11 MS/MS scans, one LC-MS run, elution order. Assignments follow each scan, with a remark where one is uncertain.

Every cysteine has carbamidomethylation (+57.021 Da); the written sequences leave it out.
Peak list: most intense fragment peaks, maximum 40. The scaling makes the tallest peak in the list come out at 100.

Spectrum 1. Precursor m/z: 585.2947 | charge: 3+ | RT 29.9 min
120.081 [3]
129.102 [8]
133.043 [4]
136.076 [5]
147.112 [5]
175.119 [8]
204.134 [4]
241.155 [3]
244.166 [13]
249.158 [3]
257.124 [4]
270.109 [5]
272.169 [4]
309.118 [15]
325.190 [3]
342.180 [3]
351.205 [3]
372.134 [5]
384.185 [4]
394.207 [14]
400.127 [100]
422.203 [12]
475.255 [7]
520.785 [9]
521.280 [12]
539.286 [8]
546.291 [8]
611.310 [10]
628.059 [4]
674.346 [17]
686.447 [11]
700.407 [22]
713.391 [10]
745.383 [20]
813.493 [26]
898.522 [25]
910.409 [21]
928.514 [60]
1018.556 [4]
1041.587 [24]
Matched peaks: 147.112 y1, 204.134 y2, 475.255 y5, 546.291 y6, 674.346 y8, 745.383 y9, 342.180 b5, 910.409 b11, 129.102 a2
Peptide candidates:
  VGGAGPEAEAAVAGAAAAEGK [high]

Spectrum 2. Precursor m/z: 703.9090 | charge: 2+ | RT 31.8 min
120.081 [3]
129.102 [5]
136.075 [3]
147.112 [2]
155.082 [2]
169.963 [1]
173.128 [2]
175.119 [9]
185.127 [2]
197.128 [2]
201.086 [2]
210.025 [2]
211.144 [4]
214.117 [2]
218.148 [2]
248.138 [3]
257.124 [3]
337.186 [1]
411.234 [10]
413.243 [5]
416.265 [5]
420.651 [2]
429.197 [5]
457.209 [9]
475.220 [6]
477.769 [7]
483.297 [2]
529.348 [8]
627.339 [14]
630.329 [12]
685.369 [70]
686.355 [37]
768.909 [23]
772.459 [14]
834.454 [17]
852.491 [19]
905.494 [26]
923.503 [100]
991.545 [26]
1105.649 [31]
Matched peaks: none
Peptide candidates: no peptide assigned

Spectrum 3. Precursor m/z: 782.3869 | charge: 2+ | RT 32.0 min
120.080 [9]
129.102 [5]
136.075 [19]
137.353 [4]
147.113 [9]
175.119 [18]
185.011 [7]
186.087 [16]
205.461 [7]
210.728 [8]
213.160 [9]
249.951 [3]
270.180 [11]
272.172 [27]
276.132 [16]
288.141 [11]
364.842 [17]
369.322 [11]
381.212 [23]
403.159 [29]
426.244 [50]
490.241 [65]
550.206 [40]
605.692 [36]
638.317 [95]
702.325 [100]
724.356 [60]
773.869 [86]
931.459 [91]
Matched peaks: 175.119 y1, 490.241 y4, 702.325 y6, 213.160 b2, 270.180 b3, 426.244 y4-CH4SO, 773.869 prec-NH3^2, 276.132 internal GAF, 120.080 imm(F)
Peptide candidates:
  IVGAFQM(+15.99)VPDPM(+15.99)AR [moderate]

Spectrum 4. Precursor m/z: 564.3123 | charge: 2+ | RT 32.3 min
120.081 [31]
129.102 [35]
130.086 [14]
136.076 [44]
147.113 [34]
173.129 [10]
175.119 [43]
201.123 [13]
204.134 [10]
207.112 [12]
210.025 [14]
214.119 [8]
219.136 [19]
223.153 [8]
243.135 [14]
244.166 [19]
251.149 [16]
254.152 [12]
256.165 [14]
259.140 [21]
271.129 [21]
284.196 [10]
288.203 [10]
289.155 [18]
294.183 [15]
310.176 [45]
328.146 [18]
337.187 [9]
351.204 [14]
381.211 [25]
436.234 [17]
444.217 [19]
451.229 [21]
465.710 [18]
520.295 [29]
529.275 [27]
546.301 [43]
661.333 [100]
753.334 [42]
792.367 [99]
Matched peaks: none
Peptide candidates: unassigned

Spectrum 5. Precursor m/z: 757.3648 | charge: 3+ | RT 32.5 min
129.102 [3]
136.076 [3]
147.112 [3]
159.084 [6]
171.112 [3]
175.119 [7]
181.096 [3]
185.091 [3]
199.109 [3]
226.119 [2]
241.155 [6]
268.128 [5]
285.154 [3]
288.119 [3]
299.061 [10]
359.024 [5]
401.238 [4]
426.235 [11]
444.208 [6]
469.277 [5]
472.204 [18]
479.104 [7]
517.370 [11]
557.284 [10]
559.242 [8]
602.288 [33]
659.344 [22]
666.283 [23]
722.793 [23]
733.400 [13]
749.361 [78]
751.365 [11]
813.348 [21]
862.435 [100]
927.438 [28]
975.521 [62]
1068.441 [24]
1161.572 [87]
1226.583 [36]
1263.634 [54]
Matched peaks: none
Peptide candidates: none found

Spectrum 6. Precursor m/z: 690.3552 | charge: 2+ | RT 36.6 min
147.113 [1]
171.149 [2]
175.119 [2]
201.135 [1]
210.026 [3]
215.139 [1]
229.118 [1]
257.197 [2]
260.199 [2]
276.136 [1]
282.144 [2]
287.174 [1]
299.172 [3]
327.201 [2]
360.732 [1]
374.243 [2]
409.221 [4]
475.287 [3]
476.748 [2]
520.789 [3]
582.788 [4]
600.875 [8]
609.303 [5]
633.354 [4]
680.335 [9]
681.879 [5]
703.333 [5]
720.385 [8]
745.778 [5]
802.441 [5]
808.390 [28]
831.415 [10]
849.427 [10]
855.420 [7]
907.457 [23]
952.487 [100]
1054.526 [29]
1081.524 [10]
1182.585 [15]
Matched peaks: 175.119 y1, 409.221 y3, 952.487 y8, 476.748 y8^2, 1081.524 y9, 299.172 b3, 282.144 b3-NH3
Peptide candidates:
  LGQEPAFEVYAR [low]
Probably mixed in: VVQFVQAAEYAR, 2+, precursor 690.87. Ions: 327.201 b3, 609.303 y5, 680.335 y6, 808.390 y7, 907.457 y8, 1054.526 y9, 1182.585 y10

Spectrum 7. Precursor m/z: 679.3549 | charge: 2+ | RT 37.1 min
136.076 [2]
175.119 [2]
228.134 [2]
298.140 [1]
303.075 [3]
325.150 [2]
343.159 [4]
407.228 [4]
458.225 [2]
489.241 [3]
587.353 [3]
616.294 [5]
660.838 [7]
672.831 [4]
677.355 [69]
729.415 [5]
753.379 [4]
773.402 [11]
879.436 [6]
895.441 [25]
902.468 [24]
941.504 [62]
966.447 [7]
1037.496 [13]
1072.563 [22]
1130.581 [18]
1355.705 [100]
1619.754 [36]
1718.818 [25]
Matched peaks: 587.353 y5, 773.402 y7, 902.468 y8, 1130.581 y10, 228.134 b2, 343.159 b3, 325.150 b3-H2O
Peptide candidates:
  LNDLEDALQQAK [moderate]

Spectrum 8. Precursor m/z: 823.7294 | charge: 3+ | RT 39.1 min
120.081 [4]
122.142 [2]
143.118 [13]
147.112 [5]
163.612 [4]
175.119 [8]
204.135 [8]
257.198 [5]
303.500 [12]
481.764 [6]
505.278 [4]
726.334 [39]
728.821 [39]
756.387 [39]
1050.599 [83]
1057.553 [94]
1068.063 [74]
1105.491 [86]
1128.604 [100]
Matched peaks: none
Peptide candidates: no peptide assigned

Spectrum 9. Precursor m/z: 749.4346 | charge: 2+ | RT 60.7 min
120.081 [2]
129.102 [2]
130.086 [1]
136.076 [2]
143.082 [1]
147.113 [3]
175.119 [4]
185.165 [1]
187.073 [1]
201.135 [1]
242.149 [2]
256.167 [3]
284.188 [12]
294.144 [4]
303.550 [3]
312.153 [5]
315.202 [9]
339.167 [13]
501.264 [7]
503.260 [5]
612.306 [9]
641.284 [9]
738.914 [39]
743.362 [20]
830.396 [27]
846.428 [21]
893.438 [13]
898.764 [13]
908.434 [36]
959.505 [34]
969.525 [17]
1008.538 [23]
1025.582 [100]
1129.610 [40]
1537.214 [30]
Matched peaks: 175.119 y1, 846.428 y8, 959.505 y9, 1129.610 y11, 143.082 b2, 256.167 b3
Peptide candidates:
  AALIAVITDTSAPVR [low]

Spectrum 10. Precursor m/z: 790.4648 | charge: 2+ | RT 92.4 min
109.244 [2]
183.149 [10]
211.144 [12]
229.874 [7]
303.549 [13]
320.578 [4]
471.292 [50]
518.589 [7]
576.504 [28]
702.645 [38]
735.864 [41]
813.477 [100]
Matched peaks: 471.292 y4, 813.477 y7, 183.149 internal IP-CO, 211.144 internal IP
Peptide candidates:
  GSIPLLWTQLPNIK [low]

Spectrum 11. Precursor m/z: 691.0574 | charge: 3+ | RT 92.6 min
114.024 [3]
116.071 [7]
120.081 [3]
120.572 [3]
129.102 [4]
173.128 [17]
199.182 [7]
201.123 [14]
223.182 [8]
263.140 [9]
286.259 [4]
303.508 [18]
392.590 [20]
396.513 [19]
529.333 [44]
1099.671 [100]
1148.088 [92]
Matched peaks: 529.333 y5, 201.123 b2, 129.102 y1-H2O, 116.071 y2-NH3^2, 173.128 a2
Peptide candidates:
  SLLSILEEDKDLSVPALTK [low]

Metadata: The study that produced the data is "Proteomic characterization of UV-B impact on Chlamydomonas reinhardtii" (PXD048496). Derived from Chlamydomonas reinhardtii. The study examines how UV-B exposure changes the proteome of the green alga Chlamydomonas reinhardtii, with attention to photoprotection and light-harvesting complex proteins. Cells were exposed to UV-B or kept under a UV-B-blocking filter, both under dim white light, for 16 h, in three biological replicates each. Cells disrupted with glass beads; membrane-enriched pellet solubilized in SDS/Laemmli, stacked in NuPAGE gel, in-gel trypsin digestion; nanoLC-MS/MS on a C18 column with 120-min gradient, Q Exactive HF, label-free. Recorded for this sample: material: cells, membrane-enriched pellet; treatment: UV-B; time: 16 h; medium: High Salt Medium. Proteolytic enzyme: trypsin. Tandem mass spectra were obtained on Q Exactive HF.